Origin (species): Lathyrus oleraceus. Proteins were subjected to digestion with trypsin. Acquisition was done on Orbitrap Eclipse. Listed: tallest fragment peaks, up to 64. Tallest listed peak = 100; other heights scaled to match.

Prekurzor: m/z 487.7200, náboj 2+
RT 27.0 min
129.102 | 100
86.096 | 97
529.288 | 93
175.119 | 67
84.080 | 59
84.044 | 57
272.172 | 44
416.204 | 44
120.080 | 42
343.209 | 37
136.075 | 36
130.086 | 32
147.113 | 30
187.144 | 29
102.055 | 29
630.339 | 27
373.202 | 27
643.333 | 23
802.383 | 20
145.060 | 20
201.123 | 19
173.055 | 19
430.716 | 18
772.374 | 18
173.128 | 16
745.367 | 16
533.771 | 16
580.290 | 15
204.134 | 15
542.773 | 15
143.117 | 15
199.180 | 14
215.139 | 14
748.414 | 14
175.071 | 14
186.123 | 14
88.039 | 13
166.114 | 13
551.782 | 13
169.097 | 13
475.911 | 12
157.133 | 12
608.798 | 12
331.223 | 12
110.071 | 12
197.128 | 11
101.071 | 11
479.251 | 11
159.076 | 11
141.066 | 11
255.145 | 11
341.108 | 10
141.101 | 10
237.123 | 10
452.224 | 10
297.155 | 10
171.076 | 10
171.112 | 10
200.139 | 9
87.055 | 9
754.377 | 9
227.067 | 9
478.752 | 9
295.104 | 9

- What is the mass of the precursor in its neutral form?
  973.425 Da, i.e. (m/z − 1.00728) × 2.

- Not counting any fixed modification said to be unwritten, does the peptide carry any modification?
  Yes, deamidation on N4.

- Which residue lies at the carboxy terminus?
  That is arginine (R).

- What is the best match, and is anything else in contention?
  DGGN[Deamidated]TWAPR [0.99]

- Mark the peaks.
  y1 at 175.119, y2 at 272.172, y3 at 343.209, y4 at 529.288, y5 at 630.339, y6 at 745.367, y7 at 802.383, b2 at 173.055, y2-NH3 at 255.145, a1 at 88.039, a2 at 145.060